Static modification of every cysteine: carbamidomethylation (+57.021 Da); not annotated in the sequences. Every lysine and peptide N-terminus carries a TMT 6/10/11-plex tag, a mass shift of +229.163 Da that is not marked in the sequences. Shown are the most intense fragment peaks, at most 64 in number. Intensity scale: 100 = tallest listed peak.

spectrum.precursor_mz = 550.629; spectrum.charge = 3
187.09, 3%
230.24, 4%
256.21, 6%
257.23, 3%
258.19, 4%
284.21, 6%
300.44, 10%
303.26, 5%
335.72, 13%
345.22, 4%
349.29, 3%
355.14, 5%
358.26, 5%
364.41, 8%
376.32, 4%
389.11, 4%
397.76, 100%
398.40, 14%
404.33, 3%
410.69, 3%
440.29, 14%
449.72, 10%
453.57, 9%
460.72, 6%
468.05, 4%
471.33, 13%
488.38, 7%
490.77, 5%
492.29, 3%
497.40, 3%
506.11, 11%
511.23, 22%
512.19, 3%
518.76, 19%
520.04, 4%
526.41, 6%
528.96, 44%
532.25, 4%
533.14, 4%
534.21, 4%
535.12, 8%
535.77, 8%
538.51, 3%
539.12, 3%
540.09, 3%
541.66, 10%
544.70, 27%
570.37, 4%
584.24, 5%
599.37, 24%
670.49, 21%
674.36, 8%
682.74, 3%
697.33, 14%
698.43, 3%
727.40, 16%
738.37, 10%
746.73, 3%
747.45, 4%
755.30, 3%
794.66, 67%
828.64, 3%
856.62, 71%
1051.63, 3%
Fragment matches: y2+ +QR (303.26), y3+ +H (440.29), y4+ +A (511.23), y5+ +W (697.33), y6++ +P (397.76), y8++ +GE (490.77), y9+ +A (1051.63), y9++ (526.41), b1+ +Q (358.26), b2+ +L (471.33), b3+ +Q (599.37), b3++ (300.44), b4+ +A (670.49), b4++ (335.72), b5+ +G (727.40), b6+ +E (856.62), b8++ +PW (570.37), b10++ +AH (674.36), b11++ +Q (738.37), parent-H2O+++ (544.70), y4+ M+1 (512.19), y5+ M+1 (698.43)
Best match: QLQAGEPWAHQR (99%)
Modifications: only the fixed ones
Elemental formula: C70[13C]4H113N22[15N]O20
Bonds covered: 11 of 11
Protein: Uncharacterized protein (PAPYR_7185, A0ABQ8UF43)
Residues: 10-21
Taxon: Paratrimastix pyriformis
Observed mass: 1648.865 Da

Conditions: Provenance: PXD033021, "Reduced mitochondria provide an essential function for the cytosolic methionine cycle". Organism of origin: Paratrimastix pyriformis. The sample: material: cells; tmt channels: differential centrifugation subcellular fractions (LOPIT). The proteins had been digested by trypsin. Mass spectrometer Orbitrap Fusion, fragmentation CID. Low-resolution MS/MS; allow 0.5 m/z on fragment masses.